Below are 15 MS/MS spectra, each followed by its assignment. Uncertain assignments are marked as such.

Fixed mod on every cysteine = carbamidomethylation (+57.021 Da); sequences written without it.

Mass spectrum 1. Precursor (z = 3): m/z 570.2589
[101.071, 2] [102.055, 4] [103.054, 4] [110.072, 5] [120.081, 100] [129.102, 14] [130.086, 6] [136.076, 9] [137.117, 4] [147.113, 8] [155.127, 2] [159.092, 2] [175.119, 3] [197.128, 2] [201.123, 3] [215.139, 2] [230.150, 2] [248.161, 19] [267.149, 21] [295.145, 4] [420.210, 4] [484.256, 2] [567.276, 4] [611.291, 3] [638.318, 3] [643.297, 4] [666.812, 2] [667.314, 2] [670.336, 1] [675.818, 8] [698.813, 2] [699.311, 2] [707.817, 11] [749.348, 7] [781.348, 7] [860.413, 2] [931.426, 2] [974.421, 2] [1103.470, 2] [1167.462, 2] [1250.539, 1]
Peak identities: y1 +K at 147.113, y2 +T at 248.161, y4 +GD at 420.210, y5 +F at 567.276, y6 +A at 638.318, y11^2+ at 643.297, y12^2+ +E at 707.817, y13^2+ +F at 781.348, b2 +FF at 295.145, y1-H2O at 129.102, y1-NH3 at 130.086, y2-H2O at 230.150, y7-H2O at 749.348, y12-CH4SO^2+ at 675.818, y12-H2O^2+ at 698.813, a2 at 267.149, immonium E at 102.055, immonium F at 120.081, y12-H2O^2+ isotope at 699.311
Candidates:
- FFETRM(+15.99)NEAFGDTK (0.99)

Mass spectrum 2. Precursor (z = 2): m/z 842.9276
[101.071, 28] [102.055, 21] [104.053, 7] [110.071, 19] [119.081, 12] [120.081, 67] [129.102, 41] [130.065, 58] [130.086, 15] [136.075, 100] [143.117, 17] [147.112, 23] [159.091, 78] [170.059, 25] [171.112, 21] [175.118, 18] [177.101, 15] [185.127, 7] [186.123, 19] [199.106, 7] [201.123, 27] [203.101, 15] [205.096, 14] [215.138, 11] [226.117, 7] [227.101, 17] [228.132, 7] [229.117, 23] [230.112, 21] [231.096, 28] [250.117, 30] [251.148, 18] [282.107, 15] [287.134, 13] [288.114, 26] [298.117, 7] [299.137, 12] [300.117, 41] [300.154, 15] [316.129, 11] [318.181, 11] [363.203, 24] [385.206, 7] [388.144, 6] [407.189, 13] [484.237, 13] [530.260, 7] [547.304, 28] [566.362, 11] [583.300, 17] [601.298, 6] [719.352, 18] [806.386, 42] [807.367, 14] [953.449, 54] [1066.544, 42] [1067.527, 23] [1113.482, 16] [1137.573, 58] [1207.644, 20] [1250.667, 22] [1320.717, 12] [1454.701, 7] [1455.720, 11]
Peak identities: y1 +K at 147.112, y5 at 547.304, y7 +GD at 719.352, y8 +S at 806.386, y9 +F at 953.449, y10 +L at 1066.544, y11 +A at 1137.573, y12 +L at 1250.667, b2 +TQ(+0.98) at 231.096, b3 +G at 288.114, y1-H2O at 129.102, y1-NH3 at 130.086, b5-H2O at 530.260, b6-H2O at 601.298, a2 at 203.101, int GEI at 300.154, int GFL at 318.181, immonium E at 102.055, immonium F at 120.081
Candidates:
- TQ(+0.98)GFLALFSGDTGEIK (0.98)

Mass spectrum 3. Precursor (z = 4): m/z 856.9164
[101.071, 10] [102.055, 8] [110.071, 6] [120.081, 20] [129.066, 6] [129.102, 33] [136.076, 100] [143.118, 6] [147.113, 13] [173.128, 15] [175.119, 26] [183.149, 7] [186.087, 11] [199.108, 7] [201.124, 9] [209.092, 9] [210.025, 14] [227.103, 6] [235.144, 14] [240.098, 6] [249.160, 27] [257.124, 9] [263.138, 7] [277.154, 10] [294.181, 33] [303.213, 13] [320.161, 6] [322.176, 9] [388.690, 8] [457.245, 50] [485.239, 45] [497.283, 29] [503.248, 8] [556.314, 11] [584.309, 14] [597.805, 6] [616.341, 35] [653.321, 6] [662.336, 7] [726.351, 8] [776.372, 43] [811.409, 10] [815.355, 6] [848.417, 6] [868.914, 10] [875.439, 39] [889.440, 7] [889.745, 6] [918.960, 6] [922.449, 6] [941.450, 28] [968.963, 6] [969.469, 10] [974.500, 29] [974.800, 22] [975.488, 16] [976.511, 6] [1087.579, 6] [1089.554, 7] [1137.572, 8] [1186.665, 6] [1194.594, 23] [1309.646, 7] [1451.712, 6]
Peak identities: y1 +R at 175.119, y2 +K at 303.213, y5 +PSE at 616.341, y6 +C at 776.372, y6^2+ at 388.690, y7 +V at 875.439, y8 +V at 974.500, y9 +Y at 1137.572, y10 +G at 1194.594, y10^2+ at 597.805, y12 +EQ at 1451.712, y12^2+ at 726.351, y14^2+ +GL at 811.409, y15^2+ +D at 868.914, y17^2+ +TV at 968.963, y25^3+ at 922.449, y26^3+ +G at 941.450, b2 +EP at 227.103, b4 +LY at 503.248, y11-NH3^2+ at 653.321, b2-H2O at 209.092, b3-H2O at 322.176, b4-H2O at 485.239, b5-H2O at 584.309, a1 at 102.055, a2 at 199.108, int TV-CO at 173.128, int AN at 186.087, int TV at 201.124, int YV-CO at 235.144, int LY-CO at 249.160, int ANA at 257.124, int YV at 263.138, int LY at 277.154, int YVG at 320.161, immonium Q at 101.071, immonium Y at 136.076, y17^2+ isotope at 969.469
Candidates:
- EPLYVGVDDDKANATVDGLEQGYVVCPSEKR via the M+1 peak (0.85)

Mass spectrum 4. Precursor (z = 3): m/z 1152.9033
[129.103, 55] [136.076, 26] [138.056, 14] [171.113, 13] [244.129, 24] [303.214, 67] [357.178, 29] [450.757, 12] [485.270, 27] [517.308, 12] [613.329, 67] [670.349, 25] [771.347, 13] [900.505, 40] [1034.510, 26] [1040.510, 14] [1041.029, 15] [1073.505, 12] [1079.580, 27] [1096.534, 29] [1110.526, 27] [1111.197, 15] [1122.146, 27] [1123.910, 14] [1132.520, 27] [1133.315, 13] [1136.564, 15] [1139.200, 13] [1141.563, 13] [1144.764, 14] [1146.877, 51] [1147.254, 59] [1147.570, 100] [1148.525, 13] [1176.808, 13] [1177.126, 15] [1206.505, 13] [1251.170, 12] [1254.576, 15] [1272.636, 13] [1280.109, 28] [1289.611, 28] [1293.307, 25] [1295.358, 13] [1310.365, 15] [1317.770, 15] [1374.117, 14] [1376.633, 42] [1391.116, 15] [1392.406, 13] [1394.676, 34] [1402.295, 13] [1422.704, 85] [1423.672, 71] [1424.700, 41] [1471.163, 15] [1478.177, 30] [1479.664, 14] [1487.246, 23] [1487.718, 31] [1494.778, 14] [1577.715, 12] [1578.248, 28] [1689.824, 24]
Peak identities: y2 +RK at 303.214, y4 +VD at 517.308, y7 +HFV at 900.505, y7^2+ at 450.757, y11 at 1376.633, y14 +SLI at 1689.824, b2 +GL at 171.113, b4 +AD at 357.178, b5 +K at 485.270, b6 +Q at 613.329, b7 +G at 670.349, b15^2+ at 771.347, b20^2+ at 1041.029, b22^2+ +NS at 1141.563, y1-H2O at 129.103
Candidates:
- GLADKQGPEECDAVALLSLINSCDHFVVDRK (0.90)

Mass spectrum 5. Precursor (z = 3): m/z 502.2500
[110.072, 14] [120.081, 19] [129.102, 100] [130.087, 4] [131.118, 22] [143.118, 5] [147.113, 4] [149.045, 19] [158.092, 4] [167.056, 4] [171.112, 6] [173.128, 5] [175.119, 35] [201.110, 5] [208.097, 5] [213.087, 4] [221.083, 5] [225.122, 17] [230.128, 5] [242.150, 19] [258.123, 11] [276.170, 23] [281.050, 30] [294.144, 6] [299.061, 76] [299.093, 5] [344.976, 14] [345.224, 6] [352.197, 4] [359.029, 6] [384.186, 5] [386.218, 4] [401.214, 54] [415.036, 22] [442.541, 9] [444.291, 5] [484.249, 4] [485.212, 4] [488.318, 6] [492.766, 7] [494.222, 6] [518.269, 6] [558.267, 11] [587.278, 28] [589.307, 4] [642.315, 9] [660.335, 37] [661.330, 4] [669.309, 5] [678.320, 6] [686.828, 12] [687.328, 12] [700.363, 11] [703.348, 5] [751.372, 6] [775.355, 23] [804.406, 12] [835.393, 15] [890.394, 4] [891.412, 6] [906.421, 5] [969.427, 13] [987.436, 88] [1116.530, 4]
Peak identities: y1 +R at 175.119, y3 +PE at 401.214, y3^2+ at 201.110, y6 +GTT at 660.335, y7 +D at 775.355, y8 +D at 890.394, y9 +P at 987.436, y9^2+ at 494.222, y10^2+ +K at 558.267, b2 +IQ at 242.150, y1-NH3 at 158.092, y3-NH3 at 384.186, y4-H2O at 484.249, y6-H2O at 642.315, y9-H2O at 969.427, y9-H2O^2+ at 485.212, y12-H2O^2+ at 686.828, y12-NH3^2+ at 687.328, b2-NH3 at 225.122, int PD at 213.087, int FK at 276.170, immonium F at 120.081
Candidates:
- IQFKPDDGTTPER via the M+1 peak (0.90)

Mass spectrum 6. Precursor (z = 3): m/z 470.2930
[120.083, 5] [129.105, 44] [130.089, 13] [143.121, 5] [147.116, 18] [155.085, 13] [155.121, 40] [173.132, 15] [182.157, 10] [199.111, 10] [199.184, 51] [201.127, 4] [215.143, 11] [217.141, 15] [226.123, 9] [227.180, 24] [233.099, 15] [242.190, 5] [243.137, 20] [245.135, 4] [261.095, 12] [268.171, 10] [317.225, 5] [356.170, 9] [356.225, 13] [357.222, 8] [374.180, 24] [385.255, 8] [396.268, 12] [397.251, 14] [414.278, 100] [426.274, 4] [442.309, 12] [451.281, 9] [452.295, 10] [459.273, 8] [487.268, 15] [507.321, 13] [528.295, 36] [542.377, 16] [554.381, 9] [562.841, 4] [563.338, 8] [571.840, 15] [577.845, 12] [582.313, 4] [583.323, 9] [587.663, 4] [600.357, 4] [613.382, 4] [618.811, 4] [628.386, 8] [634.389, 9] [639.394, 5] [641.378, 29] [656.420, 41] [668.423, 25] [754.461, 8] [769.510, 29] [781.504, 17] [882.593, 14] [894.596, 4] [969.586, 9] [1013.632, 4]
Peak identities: y1 +K at 147.116, y3 +GL at 317.225, y4 +P at 414.278, y5 +K at 542.377, y6 +N at 656.420, y7 +L at 769.510, y7^2+ at 385.255, y8 +I at 882.593, y1-H2O at 129.105, y1-NH3 at 130.089, y2-H2O at 242.190, y4-H2O at 396.268, y4-NH3 at 397.251, y6-NH3 at 639.394, int PGL at 268.171, int LEL at 356.225
Candidates:
- (+43.01)-QLELILNKPGLK (0.90)

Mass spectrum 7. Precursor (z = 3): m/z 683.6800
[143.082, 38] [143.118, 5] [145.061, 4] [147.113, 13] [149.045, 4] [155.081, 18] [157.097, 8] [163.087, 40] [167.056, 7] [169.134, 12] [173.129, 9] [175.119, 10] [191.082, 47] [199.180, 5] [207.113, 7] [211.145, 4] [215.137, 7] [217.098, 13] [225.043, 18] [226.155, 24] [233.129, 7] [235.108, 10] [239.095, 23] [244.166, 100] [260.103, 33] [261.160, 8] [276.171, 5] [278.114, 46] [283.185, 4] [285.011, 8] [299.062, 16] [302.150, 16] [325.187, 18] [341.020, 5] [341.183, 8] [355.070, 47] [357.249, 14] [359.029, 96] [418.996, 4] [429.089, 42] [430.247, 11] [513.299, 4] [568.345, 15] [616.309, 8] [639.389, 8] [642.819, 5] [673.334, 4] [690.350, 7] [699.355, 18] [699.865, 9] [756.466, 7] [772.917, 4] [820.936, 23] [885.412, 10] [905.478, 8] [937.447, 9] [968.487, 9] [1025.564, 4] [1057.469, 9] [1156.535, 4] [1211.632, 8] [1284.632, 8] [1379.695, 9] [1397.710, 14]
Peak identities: y1 +K at 147.113, y2 +P at 244.166, y3 +L at 357.249, y7 at 756.466, y10 +GPD at 1025.564, y12 +GE at 1211.632, y16^2+ at 820.936, b1 +(+43.01)-F at 191.082, b2 +S at 278.114, y2-H2O at 226.155, b2-H2O at 260.103, a1 at 163.087, int PGF at 302.150, int PGFK at 430.247, int PGFKGE at 616.309
Candidates:
- (+43.01)-FSMPGFKGEGPDGDVKLPK (0.90)

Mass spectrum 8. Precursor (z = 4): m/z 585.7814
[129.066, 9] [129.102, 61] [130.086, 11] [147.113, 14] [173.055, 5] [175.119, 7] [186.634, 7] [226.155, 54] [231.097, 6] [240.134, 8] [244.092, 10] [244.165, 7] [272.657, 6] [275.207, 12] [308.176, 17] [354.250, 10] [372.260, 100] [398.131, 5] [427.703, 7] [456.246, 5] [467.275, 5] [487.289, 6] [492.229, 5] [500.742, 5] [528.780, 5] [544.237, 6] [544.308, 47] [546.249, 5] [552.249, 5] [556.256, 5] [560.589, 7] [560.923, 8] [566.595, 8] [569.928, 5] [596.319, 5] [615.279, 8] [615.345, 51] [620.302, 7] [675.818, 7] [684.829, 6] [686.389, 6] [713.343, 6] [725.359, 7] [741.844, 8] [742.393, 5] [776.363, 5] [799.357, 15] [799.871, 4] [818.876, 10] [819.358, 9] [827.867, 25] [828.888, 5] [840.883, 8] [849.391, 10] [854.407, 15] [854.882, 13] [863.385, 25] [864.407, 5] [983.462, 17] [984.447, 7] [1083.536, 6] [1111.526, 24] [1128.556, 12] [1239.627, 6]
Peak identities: y1 +K at 147.113, y2 +K at 275.207, y3 +P at 372.260, y3^2+ at 186.634, y4 +D at 487.289, y5 +G at 544.308, y5^2+ at 272.657, y6 +A at 615.345, y6^2+ at 308.176, y7 +A at 686.389, b2 +(-17.03)-QK at 240.134, b4 +AR at 467.275, b5 +E at 596.319, b6 +E at 725.359, b7 +E at 854.407, b7^2+ at 427.703, b8^2+ +E at 492.229, b9^2+ +Q at 556.256, b10^2+ +K at 620.302, b11^2+ +E at 684.829, b13^2+ +GG at 741.844, b14^2+ +D at 799.357, b15^2+ +G at 827.867, b15^3+ at 552.249, b16^2+ +A at 863.385, y1-H2O at 129.102, y1-NH3 at 130.086, y3-H2O at 354.250, y16-NH3^2+ at 799.871, b11-H2O^2+ at 675.818, b15-NH3^2+ at 819.358, b16-NH3^2+ at 854.882, int GA at 129.066, int GD at 173.055, int PK at 226.155, int EGG at 244.092, int REEE at 544.237
Candidates:
- (-17.03)-QKAREEEEQKEGGDGAAGDPKK (0.99)

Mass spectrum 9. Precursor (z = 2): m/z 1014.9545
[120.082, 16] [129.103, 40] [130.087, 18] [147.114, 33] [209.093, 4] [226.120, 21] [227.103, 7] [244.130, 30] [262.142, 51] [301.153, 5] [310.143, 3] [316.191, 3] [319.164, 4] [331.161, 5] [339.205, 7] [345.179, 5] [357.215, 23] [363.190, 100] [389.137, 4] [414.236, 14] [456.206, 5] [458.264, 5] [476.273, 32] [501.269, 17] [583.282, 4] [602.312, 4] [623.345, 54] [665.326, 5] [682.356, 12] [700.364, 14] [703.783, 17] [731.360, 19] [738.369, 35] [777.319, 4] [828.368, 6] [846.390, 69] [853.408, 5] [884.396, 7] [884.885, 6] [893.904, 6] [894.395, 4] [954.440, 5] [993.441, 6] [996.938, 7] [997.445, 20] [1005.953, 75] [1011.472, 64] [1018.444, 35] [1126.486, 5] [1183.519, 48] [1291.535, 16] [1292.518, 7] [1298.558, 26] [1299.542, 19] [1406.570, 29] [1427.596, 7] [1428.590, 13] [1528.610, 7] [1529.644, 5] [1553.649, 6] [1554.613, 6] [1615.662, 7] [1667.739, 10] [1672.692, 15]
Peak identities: y1 +K at 147.114, y2 +D at 262.142, y3 +T at 363.190, y4 +L at 476.273, y5 +F at 623.345, y6 +D at 738.369, y7 +D at 853.408, y8 +T at 954.440, y9 +G at 1011.472, y10 +D at 1126.486, y11 +G at 1183.519, y12 +D at 1298.558, y13 +E at 1427.596, y14 +T at 1528.610, y15 +S at 1615.662, y16 +G at 1672.692, b2 +KD at 244.130, b3 +L at 357.215, b4 +G at 414.236, b5 +S at 501.269, b6 +T at 602.312, b7 +E at 731.360, b8 +D at 846.390, b10 +GD at 1018.444, b13 +GTD at 1291.535, b14 +D at 1406.570, b14^2+ at 703.783, b15 +F at 1553.649, b15^2+ at 777.319, b17^2+ +LT at 884.396, y1-H2O at 129.103, y1-NH3 at 130.087, y3-H2O at 345.179, y4-H2O at 458.264, y9-H2O at 993.441, y17-NH3^2+ at 884.885, b2-H2O at 226.120, b2-NH3 at 227.103, b3-H2O at 339.205, b8-H2O at 828.368, precursor-H2O^2+ at 1005.953, immonium F at 120.082
Candidates:
- KDLGSTEDGDGTDDFLTDK (0.99)

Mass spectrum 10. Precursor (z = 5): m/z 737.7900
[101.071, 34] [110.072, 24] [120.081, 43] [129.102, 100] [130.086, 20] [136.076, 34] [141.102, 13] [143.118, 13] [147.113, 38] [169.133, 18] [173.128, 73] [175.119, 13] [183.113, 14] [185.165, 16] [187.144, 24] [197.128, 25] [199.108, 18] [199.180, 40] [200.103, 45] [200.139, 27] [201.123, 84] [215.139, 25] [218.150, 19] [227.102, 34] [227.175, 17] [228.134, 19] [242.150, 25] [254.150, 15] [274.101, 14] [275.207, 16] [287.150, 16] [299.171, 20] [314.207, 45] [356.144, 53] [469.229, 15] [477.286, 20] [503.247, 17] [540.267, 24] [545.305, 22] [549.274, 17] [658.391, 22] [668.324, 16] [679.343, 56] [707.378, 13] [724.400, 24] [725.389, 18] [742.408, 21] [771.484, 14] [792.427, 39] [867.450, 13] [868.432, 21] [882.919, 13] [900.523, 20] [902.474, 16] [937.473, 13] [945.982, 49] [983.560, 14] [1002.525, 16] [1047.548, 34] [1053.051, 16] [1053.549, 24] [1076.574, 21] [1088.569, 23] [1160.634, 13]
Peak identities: y1 +K at 147.113, y2 +K at 275.207, y4 +AM at 477.286, y6 +SD at 679.343, y7 +I at 792.427, y10 +GNI at 1076.574, y17^2+ at 902.474, y18^2+ +S at 945.982, y19^2+ +I at 1002.525, y20^2+ +T at 1053.051, y21^2+ +A at 1088.569, b7 at 742.408, b10^2+ +PEE at 549.274, y1-H2O at 129.102, y1-NH3 at 130.086, y18-NH3^2+ at 937.473, b7-H2O at 724.400, b10-H2O^2+ at 540.267, a1 at 101.071, int SDA at 274.101, int AQV at 299.171, int IIS at 314.207, int PEE at 356.144, int PEEI at 469.229, int PEEIAQ at 668.324, y20^2+ isotope at 1053.549
Candidates:
- QSKPVTTPEEIAQVATISANGDKEIGNIISDAMKK via the M+1 peak (0.90)

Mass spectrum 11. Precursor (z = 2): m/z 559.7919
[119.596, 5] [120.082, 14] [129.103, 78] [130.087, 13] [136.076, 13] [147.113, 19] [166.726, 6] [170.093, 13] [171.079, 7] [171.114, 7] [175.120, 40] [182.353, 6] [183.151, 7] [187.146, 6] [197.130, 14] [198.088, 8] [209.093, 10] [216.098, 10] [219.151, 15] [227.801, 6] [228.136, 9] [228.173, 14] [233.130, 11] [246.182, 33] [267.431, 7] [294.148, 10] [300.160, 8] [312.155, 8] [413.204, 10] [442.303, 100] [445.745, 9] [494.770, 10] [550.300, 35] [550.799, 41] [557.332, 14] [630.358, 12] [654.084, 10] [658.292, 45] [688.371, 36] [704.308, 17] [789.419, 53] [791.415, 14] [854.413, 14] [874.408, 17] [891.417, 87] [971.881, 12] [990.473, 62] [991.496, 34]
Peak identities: y1 +K at 147.113, y2 +V at 246.182, y4 +PV at 442.303, y5 +D at 557.332, y6 +M at 688.371, y7 +T at 789.419, b2 +QS at 216.098, y1-H2O at 129.103, y1-NH3 at 130.087, y2-H2O at 228.173, b2-H2O at 198.088, b3-NH3 at 312.155, b4-NH3 at 413.204, b6-H2O at 658.292, b8-H2O at 854.413, precursor-H2O^2+ at 550.300, precursor-H2O^2+ isotope at 550.799
Candidates:
- QSLTMDPVVK via the M+1 peak (0.65)
- Q(+0.98)SLTMDPVVK (0.25)
The 1 Da shift has two readings: isotope or deamidation.

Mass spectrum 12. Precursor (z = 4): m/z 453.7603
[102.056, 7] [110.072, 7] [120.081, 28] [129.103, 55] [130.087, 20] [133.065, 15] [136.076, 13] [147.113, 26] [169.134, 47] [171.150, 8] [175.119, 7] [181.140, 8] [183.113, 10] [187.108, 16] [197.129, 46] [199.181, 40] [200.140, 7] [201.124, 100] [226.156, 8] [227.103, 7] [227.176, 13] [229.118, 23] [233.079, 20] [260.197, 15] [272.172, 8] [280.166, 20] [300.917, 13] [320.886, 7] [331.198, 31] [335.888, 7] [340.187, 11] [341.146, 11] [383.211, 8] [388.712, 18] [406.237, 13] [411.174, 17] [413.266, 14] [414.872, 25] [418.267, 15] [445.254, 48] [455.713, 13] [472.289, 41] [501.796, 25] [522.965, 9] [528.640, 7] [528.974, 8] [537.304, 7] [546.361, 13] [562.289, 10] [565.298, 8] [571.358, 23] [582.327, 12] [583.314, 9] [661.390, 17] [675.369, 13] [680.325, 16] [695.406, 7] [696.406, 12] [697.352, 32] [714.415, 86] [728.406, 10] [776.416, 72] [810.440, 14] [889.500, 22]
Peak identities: y1 +K at 147.113, y2 +I at 260.197, y4 +GT at 418.267, y5 +K at 546.361, y6 +D at 661.390, y6^2+ at 331.198, y7 +D at 776.416, y7^2+ at 388.712, y8 +I at 889.500, y8^2+ at 445.254, y9^2+ +L at 501.796, y13^2+ at 728.406, y14^3+ +K at 528.640, b2 +DL at 229.118, b5 +KPQ(+0.98) at 583.314, b6 +N at 697.352, b7 +L at 810.440, y1-H2O at 129.103, y1-NH3 at 130.087, b3-NH3 at 340.187, b5-H2O at 565.298, b6-NH3 at 680.325, a2 at 201.124, int LL-CO at 199.181, int KP at 226.156, int PQ(+0.98) at 227.103, int LL at 227.176, int PQ(+0.98)N at 341.146, y14^3+ isotope at 528.974
Candidates:
- DLKPQ(+0.98)NLLIDDKGTIK (0.55)
- DLKPQN(+0.98)LLIDDKGTIK (0.40)
Positional isomers that this scan does not fully resolve.

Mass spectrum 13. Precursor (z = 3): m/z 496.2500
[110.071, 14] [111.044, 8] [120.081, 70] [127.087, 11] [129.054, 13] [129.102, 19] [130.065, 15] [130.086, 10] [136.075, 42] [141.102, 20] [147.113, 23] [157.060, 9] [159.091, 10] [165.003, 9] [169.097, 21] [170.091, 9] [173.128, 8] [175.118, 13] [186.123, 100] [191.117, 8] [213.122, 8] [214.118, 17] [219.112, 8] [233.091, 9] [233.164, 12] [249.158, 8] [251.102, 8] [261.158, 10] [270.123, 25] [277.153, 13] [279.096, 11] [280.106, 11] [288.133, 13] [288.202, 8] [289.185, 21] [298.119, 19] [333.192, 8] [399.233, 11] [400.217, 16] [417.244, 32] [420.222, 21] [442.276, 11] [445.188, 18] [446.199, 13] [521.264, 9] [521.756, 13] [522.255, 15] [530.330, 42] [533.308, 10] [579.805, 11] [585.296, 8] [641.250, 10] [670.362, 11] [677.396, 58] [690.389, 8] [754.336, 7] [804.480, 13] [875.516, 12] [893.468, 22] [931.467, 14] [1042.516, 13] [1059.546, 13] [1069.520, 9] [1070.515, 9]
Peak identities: y1 +K at 147.113, y2 +W at 333.192, y3 +S at 420.222, y4 +I at 533.308, y5 +H at 670.362, y7 +NF at 931.467, y8 +Q at 1059.546, y9^2+ +V at 579.805, b2 +NV at 214.118, y1-H2O at 129.102, y1-NH3 at 130.086, y6-H2O^2+ at 400.217, y8-NH3 at 1042.516, y8-H2O^2+ at 521.264, y8-NH3^2+ at 521.756, a2 at 186.123, immonium H at 110.071, immonium F at 120.081, immonium W at 159.091, y8-NH3^2+ isotope at 522.255
Candidates:
- NVN(+0.98)VQNFHISWK (0.90)

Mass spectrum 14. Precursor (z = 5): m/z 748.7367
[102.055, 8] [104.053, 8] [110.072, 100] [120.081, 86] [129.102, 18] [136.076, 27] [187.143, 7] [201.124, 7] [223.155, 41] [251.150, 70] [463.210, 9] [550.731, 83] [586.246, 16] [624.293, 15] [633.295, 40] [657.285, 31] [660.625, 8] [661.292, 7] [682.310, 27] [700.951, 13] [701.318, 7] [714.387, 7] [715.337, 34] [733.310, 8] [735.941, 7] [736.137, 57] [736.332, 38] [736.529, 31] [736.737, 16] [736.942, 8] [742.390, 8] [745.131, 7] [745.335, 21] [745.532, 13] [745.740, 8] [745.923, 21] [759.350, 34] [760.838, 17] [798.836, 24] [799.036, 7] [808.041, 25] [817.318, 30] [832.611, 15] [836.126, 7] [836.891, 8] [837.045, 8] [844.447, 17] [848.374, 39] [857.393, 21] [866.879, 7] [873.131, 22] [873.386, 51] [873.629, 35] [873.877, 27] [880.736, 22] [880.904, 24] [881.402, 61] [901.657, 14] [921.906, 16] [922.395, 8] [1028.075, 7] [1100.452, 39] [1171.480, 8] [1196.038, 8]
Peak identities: y3 +CQR at 463.210, y5 +GH at 657.285, y6 +C at 817.318, y8 +PW at 1100.452, y8^2+ at 550.731, y9 +A at 1171.480, y9^2+ at 586.246, y11^2+ +FF at 733.310, y12^2+ +M at 798.836, y14^2+ +FV at 921.906, y15^3+ +H at 660.625, b2 +HL at 251.150, b6 at 701.318, b7 +M(+15.99) at 848.374, b16^2+ at 880.904, b17^3+ +H at 633.295, b18^3+ +F at 682.310, b19^3+ +V at 715.337, b21^3+ +MF at 808.041, b23^3+ +FA at 880.736, b15-NH3^2+ at 836.891, a2 at 223.155, precursor-CH4SO^5+ at 735.941, precursor-H2O^5+ at 745.131, precursor-NH3^5+ at 745.335, immonium M at 104.053, immonium H at 110.072, immonium F at 120.081, immonium Y at 136.076, precursor-NH3^5+ isotope at 745.532
Candidates:
- HLYTADM(+15.99)FTHGIQSAAHFVMFFAPWCGHCQR (0.90)

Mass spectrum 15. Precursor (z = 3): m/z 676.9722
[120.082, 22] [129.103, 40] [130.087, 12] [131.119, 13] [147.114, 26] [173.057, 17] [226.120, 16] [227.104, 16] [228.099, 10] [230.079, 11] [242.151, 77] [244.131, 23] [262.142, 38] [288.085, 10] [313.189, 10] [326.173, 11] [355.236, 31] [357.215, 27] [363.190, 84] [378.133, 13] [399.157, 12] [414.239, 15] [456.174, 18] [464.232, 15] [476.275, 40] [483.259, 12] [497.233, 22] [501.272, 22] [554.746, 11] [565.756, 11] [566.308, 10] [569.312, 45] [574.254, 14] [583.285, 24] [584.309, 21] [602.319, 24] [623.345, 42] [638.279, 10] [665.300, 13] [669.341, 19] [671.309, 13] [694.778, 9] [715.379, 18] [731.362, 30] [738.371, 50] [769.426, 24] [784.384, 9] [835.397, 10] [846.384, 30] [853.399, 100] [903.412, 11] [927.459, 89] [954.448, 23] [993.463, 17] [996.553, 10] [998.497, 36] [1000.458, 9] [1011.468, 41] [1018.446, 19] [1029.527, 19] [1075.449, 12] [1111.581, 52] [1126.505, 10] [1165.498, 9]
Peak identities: y1 +K at 147.114, y2 +D at 262.142, y3 +T at 363.190, y4 +L at 476.275, y5 +F at 623.345, y6 +D at 738.371, y7 +D at 853.399, y8 +T at 954.448, y9 +G at 1011.468, y10 +D at 1126.505, b2 +KD at 244.131, b3 +L at 357.215, b4 +G at 414.239, b5 +S at 501.272, b6 +T at 602.319, b7 +E at 731.362, b8 +D at 846.384, b9 +G at 903.412, b10 +D at 1018.446, y1-H2O at 129.103, y1-NH3 at 130.087, y7-H2O at 835.397, y9-H2O at 993.463, y9-H2O^2+ at 497.233, y10-H2O^2+ at 554.746, b2-H2O at 226.120, b2-NH3 at 227.104, b5-H2O at 483.259, b6-H2O at 584.309, b14-H2O^2+ at 694.778, int DG at 173.057, int GDG at 230.079, int DGD at 288.085, int DDF at 378.133, immonium F at 120.082
Candidates:
- KDLGSTEDGDGTDDFLTDK (0.99)

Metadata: The specimen is from Homo sapiens. Digestion: trypsin. The spectra were recorded with HCD fragmentation.